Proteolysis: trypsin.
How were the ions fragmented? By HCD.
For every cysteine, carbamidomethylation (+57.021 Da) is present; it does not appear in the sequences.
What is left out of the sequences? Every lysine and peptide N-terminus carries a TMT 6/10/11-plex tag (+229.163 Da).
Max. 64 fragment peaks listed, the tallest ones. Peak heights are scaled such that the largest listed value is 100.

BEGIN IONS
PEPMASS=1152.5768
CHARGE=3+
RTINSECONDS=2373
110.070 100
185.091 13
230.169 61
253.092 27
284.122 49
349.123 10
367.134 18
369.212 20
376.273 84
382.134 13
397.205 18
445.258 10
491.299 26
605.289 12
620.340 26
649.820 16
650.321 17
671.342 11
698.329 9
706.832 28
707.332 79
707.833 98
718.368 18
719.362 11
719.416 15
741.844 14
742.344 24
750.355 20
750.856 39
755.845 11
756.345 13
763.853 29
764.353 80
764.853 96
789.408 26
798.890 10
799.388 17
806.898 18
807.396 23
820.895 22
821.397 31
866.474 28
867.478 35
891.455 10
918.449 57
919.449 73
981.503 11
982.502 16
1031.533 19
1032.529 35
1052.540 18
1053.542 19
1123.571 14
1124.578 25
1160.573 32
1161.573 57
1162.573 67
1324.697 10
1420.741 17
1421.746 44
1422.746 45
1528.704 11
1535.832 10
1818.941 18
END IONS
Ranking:
#1 SQCLAEIEHDNIPADLPSIAADFVEDK, 99%
Modified residues: only the fixed ones
Molecular formula: C145[13C]8H241N35[15N]2O51S
Bond coverage: 17 of 26
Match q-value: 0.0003
Fragment ions: 110.07 immonium H, 230.17 cleaved tag, 284.12 internal PAD, 367.13 internal HDN, 369.21 internal PSIA, 376.27 y1, 382.13 internal EHD, 397.21 internal IPAD, 445.26 b2, 491.30 y2, 605.29 b3, 620.34 y3, 706.83 b10++, 718.37 b4, 763.85 b11++, 789.41 b5, 866.47 y5, 918.45 b6, 981.50 y6, 1031.53 b7, 1052.54 y7, 1053.54 y7 iso1, 1123.57 y8, 1160.57 b8, 1420.74 y11